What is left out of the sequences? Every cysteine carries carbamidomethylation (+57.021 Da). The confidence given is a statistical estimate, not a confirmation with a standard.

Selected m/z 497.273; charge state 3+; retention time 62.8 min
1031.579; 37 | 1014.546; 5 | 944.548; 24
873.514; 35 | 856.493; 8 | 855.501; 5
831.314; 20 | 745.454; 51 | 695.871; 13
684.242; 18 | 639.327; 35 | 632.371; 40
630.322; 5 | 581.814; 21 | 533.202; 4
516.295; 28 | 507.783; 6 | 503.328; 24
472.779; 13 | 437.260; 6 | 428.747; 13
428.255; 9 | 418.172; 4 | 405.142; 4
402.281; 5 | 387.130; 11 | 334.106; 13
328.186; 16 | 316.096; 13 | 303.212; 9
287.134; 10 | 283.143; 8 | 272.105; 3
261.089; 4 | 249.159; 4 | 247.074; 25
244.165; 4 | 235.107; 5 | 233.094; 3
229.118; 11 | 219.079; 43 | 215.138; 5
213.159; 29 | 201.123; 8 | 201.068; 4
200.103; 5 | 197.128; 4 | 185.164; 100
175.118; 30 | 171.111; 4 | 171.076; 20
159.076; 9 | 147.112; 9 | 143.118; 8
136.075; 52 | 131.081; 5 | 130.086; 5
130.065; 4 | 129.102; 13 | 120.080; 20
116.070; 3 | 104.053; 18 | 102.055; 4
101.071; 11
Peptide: VLDMSAQLETVKR - firm
PTMs: none
Chemical formula: C63H112N18O21S
Calculated mass: 1488.7970 Da
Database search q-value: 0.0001
Neutral mass: 1488.797 Da
Order not fixed by the main ion series: none
Explained peaks:
1031.579; 37 = y9+ | 1014.546; 5 = y9-NH3+ | 944.548; 24 = y8+
873.514; 35 = y7+ | 856.493; 8 = y7-NH3+ | 855.501; 5 = y7-H2O+
831.314; 20 = none | 745.454; 51 = y6+ | 695.871; 13 = y12++
684.242; 18 = none | 639.327; 35 = y11++ | 632.371; 40 = y5+
630.322; 5 = y11-H2O++ | 581.814; 21 = y10++ | 533.202; 4 = none
516.295; 28 = y9++ | 507.783; 6 = y9-NH3++ | 503.328; 24 = y4+
472.779; 13 = y8++ | 437.260; 6 = y7++ | 428.747; 13 = y7-NH3++
428.255; 9 = y7-H2O++ | 418.172; 4 = int. MSAQ | 405.142; 4 = int. DMSA
402.281; 5 = y3+ | 387.130; 11 = none | 334.106; 13 = int. DMS
328.186; 16 = b3+ | 316.096; 13 = int. DMS-H2O | 303.212; 9 = y2+
287.134; 10 = int. SAQ | 283.143; 8 = none | 272.105; 3 = none
261.089; 4 = none | 249.159; 4 = none | 247.074; 25 = int. DM
244.165; 4 = none | 235.107; 5 = none | 233.094; 3 = none
229.118; 11 = int. LD | 219.079; 43 = int. MS | 215.138; 5 = none
213.159; 29 = b2+ | 201.123; 8 = int. TV | 201.068; 4 = int. MS-H2O
200.103; 5 = int. AQ | 197.128; 4 = none | 185.164; 100 = a2+
175.118; 30 = y1+ | 171.111; 4 = none | 171.076; 20 = none
159.076; 9 = int. SA | 147.112; 9 = none | 143.118; 8 = none
136.075; 52 = none | 131.081; 5 = int. SA-CO | 130.086; 5 = none
130.065; 4 = none | 129.102; 13 = none | 120.080; 20 = none
116.070; 3 = none | 104.053; 18 = imm(M) | 102.055; 4 = imm(E)
101.071; 11 = imm(Q)

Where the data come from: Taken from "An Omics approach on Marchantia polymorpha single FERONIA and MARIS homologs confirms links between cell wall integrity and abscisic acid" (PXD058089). The analysed material came from Marchantia polymorpha. Protein cleavage by trypsin. Instrument used: Q Exactive Plus. Fragmentation used: HCD.